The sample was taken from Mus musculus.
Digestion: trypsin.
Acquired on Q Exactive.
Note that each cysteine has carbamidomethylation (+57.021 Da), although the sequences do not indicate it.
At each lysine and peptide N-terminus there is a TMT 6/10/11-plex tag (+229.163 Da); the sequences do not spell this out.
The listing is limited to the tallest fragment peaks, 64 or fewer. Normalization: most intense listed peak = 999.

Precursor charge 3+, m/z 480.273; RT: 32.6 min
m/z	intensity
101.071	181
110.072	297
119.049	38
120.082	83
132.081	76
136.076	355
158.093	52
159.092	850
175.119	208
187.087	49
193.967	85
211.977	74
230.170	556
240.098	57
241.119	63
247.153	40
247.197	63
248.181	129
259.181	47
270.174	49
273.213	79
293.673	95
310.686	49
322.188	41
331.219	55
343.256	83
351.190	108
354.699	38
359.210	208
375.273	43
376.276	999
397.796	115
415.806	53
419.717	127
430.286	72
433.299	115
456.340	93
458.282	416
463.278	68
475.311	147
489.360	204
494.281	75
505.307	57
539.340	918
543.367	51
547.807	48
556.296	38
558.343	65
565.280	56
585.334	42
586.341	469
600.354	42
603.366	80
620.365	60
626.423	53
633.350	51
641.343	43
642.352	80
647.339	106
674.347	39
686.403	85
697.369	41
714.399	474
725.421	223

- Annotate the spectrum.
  {"immonium Q": 101.071, "immonium Y": 136.076, "immonium W": 159.092, "tag ion": 230.170, "y2++": 270.174, "a1": 331.219, "y3-NH3++": 354.699, "b1": 359.210, "y1": 376.276, "a2": 430.286, "b2": 458.282, "y2": 539.340, "a3": 558.343, "b3": 586.341, "a4": 686.403, "b4-NH3": 697.369, "b4": 714.399, "y3": 725.421}

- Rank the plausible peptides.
  EVQQWYK (confidence 0.99)

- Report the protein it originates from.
  Neuronal calcium sensor 1 (Ncs1, Q8BNY6), residues 26 to 32.

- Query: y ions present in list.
  y1, y2 and y3.